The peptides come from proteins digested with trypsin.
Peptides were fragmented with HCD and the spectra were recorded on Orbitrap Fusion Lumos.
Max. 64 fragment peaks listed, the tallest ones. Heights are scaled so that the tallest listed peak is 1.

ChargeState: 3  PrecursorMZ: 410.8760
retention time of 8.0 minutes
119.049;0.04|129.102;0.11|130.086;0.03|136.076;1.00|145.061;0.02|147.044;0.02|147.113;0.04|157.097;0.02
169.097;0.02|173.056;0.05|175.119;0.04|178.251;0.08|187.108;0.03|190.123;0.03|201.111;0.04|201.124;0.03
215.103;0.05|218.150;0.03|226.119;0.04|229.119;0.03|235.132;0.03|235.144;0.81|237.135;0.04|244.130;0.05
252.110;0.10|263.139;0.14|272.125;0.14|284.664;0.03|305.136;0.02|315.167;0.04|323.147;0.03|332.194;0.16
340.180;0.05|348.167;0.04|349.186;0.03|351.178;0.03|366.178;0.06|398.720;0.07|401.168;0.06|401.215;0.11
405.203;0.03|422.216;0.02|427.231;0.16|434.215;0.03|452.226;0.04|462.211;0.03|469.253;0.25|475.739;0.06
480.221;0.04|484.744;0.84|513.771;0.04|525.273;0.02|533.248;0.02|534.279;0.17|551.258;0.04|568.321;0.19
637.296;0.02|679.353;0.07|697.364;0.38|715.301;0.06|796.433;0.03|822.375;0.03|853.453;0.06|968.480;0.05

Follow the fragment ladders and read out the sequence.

Precursor neutral mass is 1229.606 Da (m/z 410.8760, charge state 3+).

y ions: C-terminus first, starting mass water plus a proton (19.018):
y1 147.113: +128.095 = K
y2 218.150: +71.037 = A
y3 332.194: +114.044 = N
y4 469.253: +137.059 = H
y5 568.321: +99.068 = V
y6 697.364: +129.043 = E
y7 796.433: +99.069 = V
y8 853.453: +57.020 = G
y9 968.480: +115.027 = D
End of the y ladder to MH+: 262.13 = a gap, perhaps V + Y

Combined: <262.13>DGVEVHNAK. These steps give only the mass of each gap.

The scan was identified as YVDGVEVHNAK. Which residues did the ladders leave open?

262.13: YV, 262.132 by calculation
Peptide mass: 1229.604 Da (calculated).

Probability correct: 0.99
Assigned peaks: y1 147.113; y2 218.150; y3 332.194; y4 469.253; y4^2 235.132; y5 568.321; y5^2 284.664; y6 697.364; y6^2 349.186; y7 796.433; y7^2 398.720; y8 853.453; y8^2 427.231; y9 968.480; y9^2 484.744; y10^2 534.279; b2 263.139; y1-18 129.102; y1-17 130.086; y2-17 201.124; y3-17 315.167; y4-17 452.226; y6-18 679.353; y6-18^2 340.180; y9-18^2 475.739; y10-18^2 525.273; a2 235.144; prec-17^3 405.203; int. DG-28 145.061; int. GV 157.097; int. DG 173.056; int. VD-28 187.108; int. VD 215.103; int. VE 229.119; int. VH 237.135; int. HN 252.110; int. VDG 272.125; int. HNA 323.147; int. EVH-18 348.167; int. VHN 351.178; int. EVH 366.178; int. DGVE 401.168; int. VHNA 422.216; int. EVHN 480.221; immonium Y 136.076